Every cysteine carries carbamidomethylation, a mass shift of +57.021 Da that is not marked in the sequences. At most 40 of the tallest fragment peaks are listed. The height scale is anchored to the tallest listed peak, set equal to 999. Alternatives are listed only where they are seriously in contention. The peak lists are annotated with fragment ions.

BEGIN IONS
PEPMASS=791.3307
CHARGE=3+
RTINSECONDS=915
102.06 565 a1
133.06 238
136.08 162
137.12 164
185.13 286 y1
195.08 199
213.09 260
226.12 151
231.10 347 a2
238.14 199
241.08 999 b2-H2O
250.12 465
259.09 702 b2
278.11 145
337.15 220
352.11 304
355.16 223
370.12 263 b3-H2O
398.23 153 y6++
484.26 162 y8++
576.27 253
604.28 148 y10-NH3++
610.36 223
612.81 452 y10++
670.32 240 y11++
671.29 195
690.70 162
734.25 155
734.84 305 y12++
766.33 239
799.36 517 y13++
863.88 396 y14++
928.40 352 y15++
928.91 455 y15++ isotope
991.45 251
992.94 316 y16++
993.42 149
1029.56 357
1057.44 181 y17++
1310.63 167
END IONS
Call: EEEEEEEEDQEGDR[Label:13C(6)15N(4)]ETTIR[Label:13C(6)15N(4)]
ID confidence: very high, 99%
Elemental formula: C79[13C]12H142N18[15N]8O47; Matched intensity: 58%; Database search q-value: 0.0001; Protein: Periodic tryptophan protein 2 homolog (PWP2, Q15269); Measured neutral mass: 2370.970 Da; Order not shown by the fragments: Q10-E11, G12-D13, R14-I18

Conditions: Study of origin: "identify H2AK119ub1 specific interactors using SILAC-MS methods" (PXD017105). The sample is from Homo sapiens. Protein digestion was performed with trypsin. Mass spectrometer Q Exactive, fragmentation HCD.